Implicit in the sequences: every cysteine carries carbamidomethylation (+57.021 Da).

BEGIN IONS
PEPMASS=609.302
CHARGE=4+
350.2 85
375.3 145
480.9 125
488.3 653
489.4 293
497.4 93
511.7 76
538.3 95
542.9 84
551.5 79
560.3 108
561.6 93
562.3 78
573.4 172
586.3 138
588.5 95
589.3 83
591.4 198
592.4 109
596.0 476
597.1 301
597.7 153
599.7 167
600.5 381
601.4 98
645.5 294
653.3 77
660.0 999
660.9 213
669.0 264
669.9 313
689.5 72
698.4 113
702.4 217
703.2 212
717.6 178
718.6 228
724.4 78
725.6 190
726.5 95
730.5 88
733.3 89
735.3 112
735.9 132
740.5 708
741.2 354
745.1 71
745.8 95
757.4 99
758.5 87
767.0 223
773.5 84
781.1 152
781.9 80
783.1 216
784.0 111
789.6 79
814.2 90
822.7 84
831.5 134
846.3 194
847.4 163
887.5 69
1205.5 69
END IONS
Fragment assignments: {"669.9": "y6", "741.2": "y7 +A", "560.3": "y10++ +QHL", "596.0": "y11++ +A", "645.5": "y12++ +V", "767.0": "y14++ +NE", "511.7": "y14+++", "831.5": "y15++ +E", "887.5": "y16++ +L", "660.0": "b6", "745.1": "a7", "660.9": "b6 13C"}
Best hit: LVQDFGLENEVAQHLASTYGDK
Probability: 0.90
Mods: none; Backbone bonds with an ion: 8 of 21; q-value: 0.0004; Precursor neutral mass: 2433.179 Da; Stretches of unproven order: L1-G6, N9-E10, Q13-L15, S17-K22

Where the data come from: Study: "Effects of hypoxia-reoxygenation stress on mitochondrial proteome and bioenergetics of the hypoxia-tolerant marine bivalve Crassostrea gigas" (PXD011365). Taxonomy: Magallana gigas. The sample: material: gill mitochondria; extract: phosphoprotein-enriched mitochondrial proteins. Proteins were subjected to digestion with trypsin. MS2 resolution: low (0.5 m/z tolerance).